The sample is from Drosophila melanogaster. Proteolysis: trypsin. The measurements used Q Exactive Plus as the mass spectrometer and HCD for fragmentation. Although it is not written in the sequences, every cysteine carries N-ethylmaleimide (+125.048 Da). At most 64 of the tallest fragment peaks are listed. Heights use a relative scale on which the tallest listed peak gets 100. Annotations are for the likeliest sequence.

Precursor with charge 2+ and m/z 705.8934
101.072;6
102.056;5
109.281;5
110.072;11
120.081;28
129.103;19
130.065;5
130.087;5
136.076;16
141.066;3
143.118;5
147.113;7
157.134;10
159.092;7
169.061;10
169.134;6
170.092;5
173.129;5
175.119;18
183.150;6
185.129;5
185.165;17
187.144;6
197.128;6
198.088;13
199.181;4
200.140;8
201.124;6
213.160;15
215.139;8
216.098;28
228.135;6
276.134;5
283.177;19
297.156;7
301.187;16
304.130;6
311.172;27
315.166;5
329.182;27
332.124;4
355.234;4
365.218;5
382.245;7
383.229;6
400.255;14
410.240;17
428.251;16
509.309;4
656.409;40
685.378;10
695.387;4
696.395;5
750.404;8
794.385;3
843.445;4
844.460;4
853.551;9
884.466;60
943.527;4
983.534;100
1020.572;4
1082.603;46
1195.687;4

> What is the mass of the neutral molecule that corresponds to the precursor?
Evaluating 2 × (m/z − 1.00728) gives 1409.772 Da.

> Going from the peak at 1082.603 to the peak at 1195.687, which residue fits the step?
They sit 113.084 apart, and that matches leucine or isoleucine (L/I) (residue mass 113.084).

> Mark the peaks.
int. SL-CO at 173.13, y(1) at 175.12, int. LV-CO at 185.17, int. TL-CO at 187.14, int. TL-H2O at 197.13, b(3)-H2O at 198.09, int. SL at 201.12, int. LV at 213.16, int. TL at 215.14, b(3) at 216.10, a(4) at 301.19, b(4)-H2O at 311.17, b(4) at 329.18, a(5) at 400.26, b(5)-H2O at 410.24, b(5) at 428.25, b(6)-H2O at 509.31, y(6) at 656.41, y(7) at 884.47, y(8) at 983.53, y(9) at 1082.60, y(10) at 1195.69

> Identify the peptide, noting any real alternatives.
GGTLVVCPASLLR
Chance of being right: 99%